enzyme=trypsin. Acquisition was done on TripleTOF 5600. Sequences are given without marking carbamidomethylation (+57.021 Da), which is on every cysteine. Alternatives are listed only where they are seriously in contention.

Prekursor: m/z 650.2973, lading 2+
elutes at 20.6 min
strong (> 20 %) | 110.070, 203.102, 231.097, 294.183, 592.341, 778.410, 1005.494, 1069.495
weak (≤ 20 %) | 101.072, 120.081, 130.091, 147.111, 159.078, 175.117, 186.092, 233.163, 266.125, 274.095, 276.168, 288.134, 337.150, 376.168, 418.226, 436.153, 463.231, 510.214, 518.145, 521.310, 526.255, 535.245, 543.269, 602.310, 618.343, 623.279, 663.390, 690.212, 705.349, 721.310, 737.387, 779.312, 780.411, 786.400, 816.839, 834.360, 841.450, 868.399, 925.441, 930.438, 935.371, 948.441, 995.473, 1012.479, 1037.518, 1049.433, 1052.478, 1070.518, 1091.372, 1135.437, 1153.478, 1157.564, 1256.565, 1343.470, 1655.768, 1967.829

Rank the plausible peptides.
- TEGSM(+15.99)DAANLFK (near certain)

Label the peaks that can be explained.
imm(F) at 120.08, y1 at 147.11, a2 at 203.10, b2 at 231.10, y2-H2O at 276.17, y2 at 294.18, y8 2+ at 463.23, y4 at 521.31, y10-H2O 2+ at 526.26, y10 2+ at 535.25, y5 at 592.34, y6 at 663.39, y7 at 778.41, y8 at 925.44, y10-CH4SO at 1005.49, y9 at 1012.48, y10-NH3 at 1052.48, y10 at 1069.50, b11 at 1153.48

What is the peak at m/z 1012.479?
m/z 1012.479 is identified as y9, representing the last 9 residues (SMDAANLFK), charge 1+.